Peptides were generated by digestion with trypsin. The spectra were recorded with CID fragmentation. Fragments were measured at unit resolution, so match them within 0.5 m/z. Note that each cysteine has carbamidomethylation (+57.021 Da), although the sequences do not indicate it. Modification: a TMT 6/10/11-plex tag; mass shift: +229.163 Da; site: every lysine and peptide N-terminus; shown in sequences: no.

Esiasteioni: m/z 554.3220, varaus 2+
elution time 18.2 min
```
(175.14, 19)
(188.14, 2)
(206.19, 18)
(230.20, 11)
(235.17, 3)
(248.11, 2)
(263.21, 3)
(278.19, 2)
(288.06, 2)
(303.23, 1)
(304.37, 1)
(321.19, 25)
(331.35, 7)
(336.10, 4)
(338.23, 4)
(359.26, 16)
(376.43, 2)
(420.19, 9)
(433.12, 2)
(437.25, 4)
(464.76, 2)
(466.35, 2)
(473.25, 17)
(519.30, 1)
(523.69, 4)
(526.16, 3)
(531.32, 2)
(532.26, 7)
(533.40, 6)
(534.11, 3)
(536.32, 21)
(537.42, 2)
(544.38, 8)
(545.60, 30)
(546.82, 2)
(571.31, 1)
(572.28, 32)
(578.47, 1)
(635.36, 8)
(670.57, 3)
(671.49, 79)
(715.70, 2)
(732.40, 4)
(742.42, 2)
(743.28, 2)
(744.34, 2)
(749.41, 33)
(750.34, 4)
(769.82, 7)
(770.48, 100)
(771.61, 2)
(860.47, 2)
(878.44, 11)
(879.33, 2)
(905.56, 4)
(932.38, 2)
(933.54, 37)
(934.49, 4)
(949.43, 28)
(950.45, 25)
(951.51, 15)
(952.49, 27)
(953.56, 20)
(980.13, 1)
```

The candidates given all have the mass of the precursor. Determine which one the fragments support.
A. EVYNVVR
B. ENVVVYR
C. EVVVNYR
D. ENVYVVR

Option B, ENVVVYR. Matches among the b and y ions: 4 for A, 12 for B, 6 for C and 8 for D.

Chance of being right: 0.99
Marked peaks:
175.14,y(1)
321.19,y(2)-NH3
331.35,a(1)
338.23,y(2)
359.26,b(1)
420.19,y(3)-NH3
437.25,y(3)
473.25,b(2)
536.32,y(4)
537.42,y(4) 13C
544.38,a(3)
545.60,precursor-H2O 2+
572.28,b(3)
635.36,y(5)
671.49,b(4)
732.40,y(6)-NH3
749.41,y(6)
750.34,y(6) 13C
770.48,b(5)
771.61,b(5) 13C
905.56,a(6)
933.54,b(6)
934.49,b(6) 13C